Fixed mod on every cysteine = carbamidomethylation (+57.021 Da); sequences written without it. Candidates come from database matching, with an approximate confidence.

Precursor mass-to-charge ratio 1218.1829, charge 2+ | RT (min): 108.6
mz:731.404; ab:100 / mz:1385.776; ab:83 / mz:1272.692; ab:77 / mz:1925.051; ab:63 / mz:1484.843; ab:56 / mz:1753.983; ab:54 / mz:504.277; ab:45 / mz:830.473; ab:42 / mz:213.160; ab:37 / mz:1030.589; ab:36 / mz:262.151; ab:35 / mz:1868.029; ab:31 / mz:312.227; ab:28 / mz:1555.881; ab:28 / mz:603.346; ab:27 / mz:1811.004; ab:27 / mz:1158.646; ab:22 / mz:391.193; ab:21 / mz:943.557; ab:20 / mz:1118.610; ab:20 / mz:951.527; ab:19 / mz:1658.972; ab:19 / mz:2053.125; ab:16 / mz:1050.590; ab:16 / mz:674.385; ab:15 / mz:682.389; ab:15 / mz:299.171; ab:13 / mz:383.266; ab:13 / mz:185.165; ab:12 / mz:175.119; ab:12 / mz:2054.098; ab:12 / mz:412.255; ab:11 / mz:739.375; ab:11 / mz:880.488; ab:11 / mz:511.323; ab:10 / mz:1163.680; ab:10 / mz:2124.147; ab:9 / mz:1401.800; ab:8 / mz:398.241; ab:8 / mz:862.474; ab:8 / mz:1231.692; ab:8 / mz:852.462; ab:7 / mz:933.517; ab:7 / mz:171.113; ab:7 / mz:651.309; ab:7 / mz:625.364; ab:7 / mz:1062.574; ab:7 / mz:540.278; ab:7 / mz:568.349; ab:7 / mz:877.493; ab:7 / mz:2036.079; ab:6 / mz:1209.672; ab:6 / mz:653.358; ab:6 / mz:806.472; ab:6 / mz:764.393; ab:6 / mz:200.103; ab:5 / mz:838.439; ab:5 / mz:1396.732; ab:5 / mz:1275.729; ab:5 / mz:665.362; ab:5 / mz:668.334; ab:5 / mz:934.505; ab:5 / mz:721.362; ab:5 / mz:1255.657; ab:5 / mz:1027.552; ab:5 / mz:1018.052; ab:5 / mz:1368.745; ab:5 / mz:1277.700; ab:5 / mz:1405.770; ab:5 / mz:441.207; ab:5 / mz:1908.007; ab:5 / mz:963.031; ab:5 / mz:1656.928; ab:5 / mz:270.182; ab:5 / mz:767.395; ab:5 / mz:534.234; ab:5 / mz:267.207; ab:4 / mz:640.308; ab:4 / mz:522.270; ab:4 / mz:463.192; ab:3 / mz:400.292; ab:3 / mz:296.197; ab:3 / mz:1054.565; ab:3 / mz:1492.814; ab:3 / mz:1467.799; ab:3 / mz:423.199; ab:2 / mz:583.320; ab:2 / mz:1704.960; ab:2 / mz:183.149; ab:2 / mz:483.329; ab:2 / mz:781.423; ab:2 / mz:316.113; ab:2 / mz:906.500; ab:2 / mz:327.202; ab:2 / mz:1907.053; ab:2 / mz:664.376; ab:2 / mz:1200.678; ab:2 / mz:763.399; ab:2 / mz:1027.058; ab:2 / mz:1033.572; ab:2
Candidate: VLVAQGGGPTAVINQSLVGAVLESR
Estimated probability: 99%
Mods: none
Molecular formula: C106H183N31O34
Theoretical neutral mass: 2434.3544 Da
Error: -1.3 ppm
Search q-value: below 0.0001
Observed mass: 2434.351 Da
Order not fixed by the main ion series: V1-L2
Marked peaks: 731.404 is y7 | 1385.776 is y13 | 1272.692 is y12 | 1925.051 is y20 | 1484.843 is y14 | 1753.983 is y17 | 504.277 is y4 | 830.473 is y8 | 213.160 is b2 | 1030.589 is y10 | 262.151 is y2 | 1868.029 is y19 | 312.227 is b3 | 1555.881 is y15 | 603.346 is y5 | 1811.004 is y18 | 1158.646 is y11 | 391.193 is y3 | 943.557 is y9 | 951.527 is b11 | 1050.590 is b12 | 674.385 is y6 | 682.389 is b8 | 299.171 is int VAQ | 383.266 is b4 | 185.165 is a2 | 175.119 is y1 | 412.255 is int LVAQ | 880.488 is b10 | 511.323 is b5 | 1163.680 is b13 | 2124.147 is y22 | 398.241 is int AVIN | 862.474 is b10-H2O | 933.517 is b11-H2O | 171.113 is int VA | 625.364 is b7 | 1062.574 is y22++ | 568.349 is b6 | 877.493 is y17++ | 2036.079 is y21-NH3 | 1209.672 is prec-NH3++ | 200.103 is int AQ | 665.362 is b8-NH3 | 1255.657 is y12-NH3 | 1027.552 is y21++ isotope | 1018.052 is y21-H2O++ | 1368.745 is y13-NH3 | 1405.770 is b15 | 1908.007 is y20-NH3 | 963.031 is y20++ | 1656.928 is y16 | 270.182 is int LVG | 1492.814 is b16 | 1704.960 is b18 | 483.329 is a5 | 327.202 is int VIN | 664.376 is b8-H2O | 1027.058 is y21++ | 1033.572 is b12-NH3

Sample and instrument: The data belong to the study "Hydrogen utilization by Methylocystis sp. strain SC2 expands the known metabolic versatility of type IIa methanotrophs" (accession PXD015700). Sampled organism(s): Methylocystis hydrogenophila. Recorded for this sample: strain: SC2; material: cells. Protein cleavage by trypsin. MS instrument: Q Exactive.